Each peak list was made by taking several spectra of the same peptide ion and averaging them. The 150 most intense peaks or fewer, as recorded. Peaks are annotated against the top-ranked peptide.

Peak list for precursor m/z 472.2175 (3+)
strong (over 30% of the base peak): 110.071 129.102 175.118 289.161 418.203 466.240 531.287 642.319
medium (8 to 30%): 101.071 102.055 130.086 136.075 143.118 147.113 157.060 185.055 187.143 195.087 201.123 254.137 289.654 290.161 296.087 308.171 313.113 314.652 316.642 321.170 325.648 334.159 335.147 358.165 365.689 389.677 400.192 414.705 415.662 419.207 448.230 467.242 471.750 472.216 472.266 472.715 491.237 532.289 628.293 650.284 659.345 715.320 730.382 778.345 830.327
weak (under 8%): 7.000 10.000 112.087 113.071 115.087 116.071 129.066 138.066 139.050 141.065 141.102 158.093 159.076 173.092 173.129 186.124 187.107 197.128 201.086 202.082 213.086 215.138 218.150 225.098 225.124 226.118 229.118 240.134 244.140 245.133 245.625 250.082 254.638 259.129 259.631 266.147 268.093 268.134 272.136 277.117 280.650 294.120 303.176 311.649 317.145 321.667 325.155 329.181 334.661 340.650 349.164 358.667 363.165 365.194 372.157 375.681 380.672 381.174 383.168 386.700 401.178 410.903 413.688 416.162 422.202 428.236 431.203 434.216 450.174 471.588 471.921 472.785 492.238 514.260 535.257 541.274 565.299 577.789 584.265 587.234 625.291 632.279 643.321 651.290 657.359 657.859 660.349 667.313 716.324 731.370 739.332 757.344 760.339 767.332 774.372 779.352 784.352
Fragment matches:
175.118 y1
289.161 y2
418.203 y3
531.287 y4
266.147 y4^2
659.345 y5
774.372 y6
195.087 b2
308.171 b3
365.194 b4
158.093 y1-17
272.136 y2-17
400.192 y3-18
401.178 y3-17
514.260 y4-17
642.319 y5-17
321.170 y5-18^2
757.344 y6-17
290.161 b3-18
448.230 b5-64
472.216 p^3
101.071 imm Q
102.055 imm E
110.071 imm H
112.087 imm R-17
321.667 y5-18^2 13C
419.207 y3 13C
532.289 y4 13C
643.321 y5-17 13C
660.349 y5 13C
Possible sequences: {"HGLGM(+15.99)S(+42.01)DQIENR": "99%"}
Mods: oxidation on M5 and acetylation on S6
Chemical formula: C56H91N19O22S
Monoisotopic mass: 1413.6307 Da
Matched intensity: 37%
Cleavages seen: 9 of 11
Protein: Argininosuccinate synthase (argG, P0A6E4)
Residues: 271-282
Taxon: Escherichia coli

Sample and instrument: In terms of species, the sample is from Escherichia coli. How were the ions fragmented? By HCD.